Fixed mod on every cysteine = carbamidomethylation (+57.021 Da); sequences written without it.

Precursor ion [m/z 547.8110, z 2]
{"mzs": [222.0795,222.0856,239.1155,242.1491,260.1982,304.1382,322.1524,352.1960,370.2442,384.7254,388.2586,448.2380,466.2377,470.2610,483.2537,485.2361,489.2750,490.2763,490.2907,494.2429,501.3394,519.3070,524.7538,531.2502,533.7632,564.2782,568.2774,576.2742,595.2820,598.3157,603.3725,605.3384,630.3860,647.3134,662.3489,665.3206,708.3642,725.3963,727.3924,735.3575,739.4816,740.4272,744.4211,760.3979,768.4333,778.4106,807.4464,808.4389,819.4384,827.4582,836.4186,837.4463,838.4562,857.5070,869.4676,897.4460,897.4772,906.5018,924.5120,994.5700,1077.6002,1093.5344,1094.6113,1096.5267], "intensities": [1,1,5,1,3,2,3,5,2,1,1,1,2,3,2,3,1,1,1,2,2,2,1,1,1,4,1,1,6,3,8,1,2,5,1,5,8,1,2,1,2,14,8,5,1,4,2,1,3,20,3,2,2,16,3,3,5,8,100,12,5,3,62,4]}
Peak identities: 260.1982 -> y2 | 304.1382 -> int PSH-H2O | 322.1524 -> int PSH | 490.2907 -> y4 | 519.3070 -> y9++ | 564.2782 -> int PSHIE | 603.3725 -> y5 | 605.3384 -> b6 | 665.3206 -> int PSHIET | 740.4272 -> y6 | 827.4582 -> y7 | 906.5018 -> y8-H2O | 924.5120 -> y8
Peptide: GIPSHIETLK (confident)
Molecular formula: C49H83N13O15
Calculated mass: 1093.6132 Da
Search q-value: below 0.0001
Protein match: Uncharacterized protein (Amuc_1828, B2UN35)
Position in protein: 47-56
Protein's organism: Akkermansia muciniphila
Precursor neutral mass: 1093.607 Da
Order taken from the database: E7-T8, L9-K10
Likely interfering peptide: THLNELQLK (2+, m/z 548.31): 239.1155 -> b2 | 352.1960 -> b3 | 466.2377 -> b4 | 501.3394 -> y4 | 595.2820 -> b5 | 630.3860 -> y5 | 708.3642 -> b6 | 744.4211 -> y6 | 857.5070 -> y7 | 994.5700 -> y8

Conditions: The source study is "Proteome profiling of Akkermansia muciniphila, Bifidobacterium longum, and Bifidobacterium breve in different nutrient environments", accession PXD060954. This one is from Akkermansia muciniphila ATCC BAA-835. Sample details: strain: ATCC BAA-835; treatment: monoculture; medium: BHI base medium; material: cell pellet; time: 24 h. Protein digestion was performed with trypsin. Run on timsTOF Pro.